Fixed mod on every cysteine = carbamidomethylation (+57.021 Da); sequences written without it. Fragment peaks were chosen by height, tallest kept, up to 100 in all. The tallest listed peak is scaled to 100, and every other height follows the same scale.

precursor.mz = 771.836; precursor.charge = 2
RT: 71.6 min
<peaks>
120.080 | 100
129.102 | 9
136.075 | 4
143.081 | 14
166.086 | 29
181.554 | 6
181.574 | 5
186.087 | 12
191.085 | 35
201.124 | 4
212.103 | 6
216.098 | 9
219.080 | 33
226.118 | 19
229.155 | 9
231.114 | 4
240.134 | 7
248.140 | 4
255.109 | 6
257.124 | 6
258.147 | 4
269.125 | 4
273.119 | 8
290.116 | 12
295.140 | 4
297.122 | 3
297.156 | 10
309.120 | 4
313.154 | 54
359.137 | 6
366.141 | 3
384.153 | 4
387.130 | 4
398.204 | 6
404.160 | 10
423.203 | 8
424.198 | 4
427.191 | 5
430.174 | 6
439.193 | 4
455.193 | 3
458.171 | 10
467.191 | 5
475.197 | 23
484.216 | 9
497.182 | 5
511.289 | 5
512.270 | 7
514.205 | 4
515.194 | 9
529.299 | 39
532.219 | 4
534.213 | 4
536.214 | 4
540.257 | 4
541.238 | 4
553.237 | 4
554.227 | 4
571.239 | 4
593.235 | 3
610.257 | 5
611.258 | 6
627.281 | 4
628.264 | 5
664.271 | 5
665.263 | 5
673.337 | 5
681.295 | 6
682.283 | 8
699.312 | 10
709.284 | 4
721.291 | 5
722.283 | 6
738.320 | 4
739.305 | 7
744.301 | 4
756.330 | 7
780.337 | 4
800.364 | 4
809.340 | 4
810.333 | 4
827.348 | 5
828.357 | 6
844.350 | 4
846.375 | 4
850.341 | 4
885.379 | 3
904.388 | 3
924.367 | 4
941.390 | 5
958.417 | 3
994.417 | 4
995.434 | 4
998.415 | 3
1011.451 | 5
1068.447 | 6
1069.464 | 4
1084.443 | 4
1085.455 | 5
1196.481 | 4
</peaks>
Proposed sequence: SMANAGPNTNGSQFF
Reliability: high
Modifications: none
Calculated mass: 1541.6569 Da
Backbone bonds with an ion: 10 of 14
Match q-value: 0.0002
Observed mass: 1541.657 Da
Interpreted peaks: F immonium (120.080) | y(2) (313.154) | a(2) (191.085) | b(2) (219.080) | y(1) (166.086) | b(5) (475.197) | int(AGP) (226.118) | int(AN) (186.087) | b(3) (290.116) | b(5)-NH3 (458.171) | b(4) (404.160) | y(6) (699.312) | int(NT) (216.098) | b(6)-NH3 (515.194) | int(PNTNG) (484.216) | y(3)-H2O (423.203) | y(6)-NH3 (682.283) | int(TNG) (273.119) | int(ANA) (257.124) | int(PN) (212.103) | y(6)-H2O (681.295) | b(7)-H2O (611.258) | int(TNG-H2O) (255.109) | y(9) (1011.451) | b(10)-NH3 (941.390) | int(PNTN) (427.191) | int(GPN) (269.125) | b(6) (532.219) | b(9) (844.350) | y(7) (800.364) | y(9)-NH3 (994.417) | b(6)-H2O (514.205) | b(4)-NH3 (387.130) | b(12)-H2O (1084.443) | b(10) (958.417)

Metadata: The sample originates from Homo sapiens. Sarkosyl-insoluble, pronase-treated TDP-43 filaments dissolved in HFIP, reduced, alkylated, chymotrypsin-digested, STAGE-tip fractionated; nanoLC C18 (HSS T3) on Orbitrap Eclipse, DDA HCD MS2. Proteolytic enzyme: chymotrypsin. Recorded with HCD fragmentation (instrument: Orbitrap Eclipse).